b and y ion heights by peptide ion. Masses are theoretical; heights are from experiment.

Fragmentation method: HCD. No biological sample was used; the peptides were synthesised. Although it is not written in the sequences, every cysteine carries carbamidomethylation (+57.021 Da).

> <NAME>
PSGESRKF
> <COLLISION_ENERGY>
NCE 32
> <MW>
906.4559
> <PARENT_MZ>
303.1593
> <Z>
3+
#Ion m/z, Int., assignment
166.09, 24.0, y1
185.09, 6.0, b2
242.11, 5.0, b3
269.16, 7.0, y4(2+)
294.18, 15.0, y2
307.65, 4.0, b6(2+)
333.68, 6.0, y5(2+)
362.19, 16.0, y6(2+)
405.71, 8.0, y7(2+)
450.28, 8.0, y3
537.31, 100.0, y4
666.36, 39.0, y5
723.38, 52.0, y6

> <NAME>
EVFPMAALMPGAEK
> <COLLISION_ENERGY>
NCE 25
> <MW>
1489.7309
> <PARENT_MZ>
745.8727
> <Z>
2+
#Ion m/z, Int., assignment
229.12, 31.0, b2
276.16, 2.0, y2
376.19, 9.0, b3
473.24, 1.0, b4
501.27, 26.0, y5
509.76, 1.0, y10(2+)
558.28, 100.0, y11(2+)
631.82, 71.0, y12(2+)
632.31, 34.0, y6
675.32, 4.0, b6
745.39, 14.0, y7
746.35, 2.0, b7
816.43, 21.0, y8
859.44, 3.0, b8
887.47, 22.0, y9
990.48, 2.0, b9
1018.51, 10.0, y10
1115.56, 66.0, y11
1262.63, 8.0, y12

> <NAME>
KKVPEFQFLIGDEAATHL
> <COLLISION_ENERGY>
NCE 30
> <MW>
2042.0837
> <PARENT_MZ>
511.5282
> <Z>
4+
#Ion m/z, Int., assignment
129.10, 40.0, b2(2+)
132.10, 52.0, y1
221.13, 4.0, y4(2+)
256.64, 7.0, y5(2+)
269.16, 49.0, y2
356.27, 14.0, b3
370.21, 29.0, y3
378.68, 2.0, y7(2+)
429.25, 16.0, b7(2+)
441.25, 64.0, y4
502.78, 59.0, b8(2+)
511.28, 89.0, b13(3+)
512.28, 100.0, y5
559.32, 94.0, b9(2+)
582.36, 4.0, b5
615.87, 24.0, b10(2+)
641.33, 11.0, y6
644.38, 19.0, b11(2+)
701.89, 46.0, b12(2+)
756.35, 5.0, y7
766.41, 17.0, b13(2+)
813.37, 28.0, y8
926.46, 6.0, y9
1004.56, 4.0, b8
1117.64, 6.0, b9

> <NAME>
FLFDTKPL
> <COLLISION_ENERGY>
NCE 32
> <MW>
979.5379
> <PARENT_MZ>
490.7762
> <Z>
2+
#Ion m/z, Int., assignment
132.10, 5.0, y1
229.15, 88.0, y2
261.16, 83.0, b2
357.25, 19.0, y3
360.70, 7.0, y6(2+)
458.30, 35.0, y4
573.32, 37.0, y5
720.39, 100.0, y6
833.48, 12.0, y7

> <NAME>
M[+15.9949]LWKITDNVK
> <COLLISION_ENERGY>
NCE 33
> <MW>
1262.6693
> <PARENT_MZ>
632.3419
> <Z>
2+
#Ion m/z, Int., assignment
147.11, 50.0, y1
246.18, 16.0, y2
261.13, 31.0, b2
360.22, 29.0, y3
409.24, 7.0, y7(2+)
447.21, 52.0, b3
452.73, 2.0, b7(2+)
475.25, 14.0, y4
502.28, 31.0, y8(2+)
509.75, 6.0, b8(2+)
558.82, 12.0, y9(2+)
575.30, 7.0, b4
576.30, 62.0, y5
688.39, 15.0, b5
689.38, 100.0, y6
789.43, 5.0, b6
817.48, 90.0, y7
904.46, 19.0, b7
1003.56, 87.0, y8
1018.50, 23.0, b8
1116.64, 6.0, y9
1117.57, 7.0, b9

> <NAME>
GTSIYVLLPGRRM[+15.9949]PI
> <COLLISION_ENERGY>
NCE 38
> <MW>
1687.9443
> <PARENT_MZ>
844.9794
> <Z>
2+
#Ion m/z, Int., assignment
159.08, 25.9, b2
229.15, 37.0, y2
246.11, 44.4, b3
359.19, 81.5, b4
522.26, 48.1, b5
621.32, 33.3, b6
657.39, 100.0, b12(2+)
688.39, 14.8, y5
730.91, 7.4, b13(2+)
842.47, 11.1, y7
847.49, 7.4, b8
955.55, 14.8, y8
1068.63, 7.4, y9
1157.67, 11.1, b11
1313.77, 11.1, b12

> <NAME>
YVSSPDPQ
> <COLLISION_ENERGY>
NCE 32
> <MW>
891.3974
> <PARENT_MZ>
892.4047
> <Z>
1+
#Ion m/z, Int., assignment
147.08, 5.0, y1
244.13, 100.0, y2
263.14, 13.0, b2
350.17, 3.0, b3
359.16, 6.0, y3
437.20, 2.0, b4
456.21, 25.0, y4
543.24, 4.0, y5

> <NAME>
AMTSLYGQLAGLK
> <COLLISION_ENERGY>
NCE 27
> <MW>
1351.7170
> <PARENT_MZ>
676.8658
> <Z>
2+
#Ion m/z, Int., assignment
147.11, 8.0, y1
203.08, 28.0, b2
260.20, 3.0, y2
304.13, 12.0, b3
317.22, 15.0, y3
388.26, 8.0, y4
391.16, 4.0, b4
481.79, 4.0, y9(2+)
501.34, 7.0, y5
504.25, 7.0, b5
525.30, 1.0, y10(2+)
575.83, 5.0, y11(2+)
629.40, 5.0, y6
641.35, 2.0, y12(2+)
667.31, 4.0, b6
686.42, 67.0, y7
849.48, 100.0, y8
962.57, 25.0, y9
965.48, 1.0, b9
1049.60, 31.0, y10
1093.53, 2.0, b11
1150.65, 28.0, y11

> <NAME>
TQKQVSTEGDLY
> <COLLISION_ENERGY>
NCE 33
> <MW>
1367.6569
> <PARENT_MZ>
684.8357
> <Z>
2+
#Ion m/z, Int., assignment
182.08, 81.0, y1
230.11, 86.0, b2
295.17, 59.0, y2
336.69, 2.0, b6(2+)
358.21, 20.0, b3
410.19, 2.0, y3
451.73, 8.0, b8(2+)
480.24, 5.0, b9(2+)
486.27, 81.0, b4
537.76, 37.0, b10(2+)
585.34, 88.0, b5
594.30, 2.0, b11(2+)
596.26, 3.0, y5
672.37, 25.0, b6
697.30, 3.0, y6
773.42, 18.0, b7
784.34, 4.0, y7
902.46, 12.0, b8
959.48, 7.0, b9
1074.51, 100.0, b10
1139.56, 17.0, y10
1187.59, 5.0, b11

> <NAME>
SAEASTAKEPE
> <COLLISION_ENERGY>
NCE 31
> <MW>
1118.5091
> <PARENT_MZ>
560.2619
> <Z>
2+
#Ion m/z, Int., assignment
148.06, 43.0, y1
159.08, 73.0, b2
245.11, 100.0, y2
288.12, 55.0, b3
359.16, 16.0, b4
374.16, 8.0, y3
446.19, 4.0, b5
481.23, 4.0, y9(2+)
502.25, 17.0, y4
573.29, 21.0, y5
618.27, 3.0, b7
674.34, 20.0, y6
761.37, 29.0, y7
832.40, 21.0, y8
875.41, 27.0, b9
961.45, 10.0, y9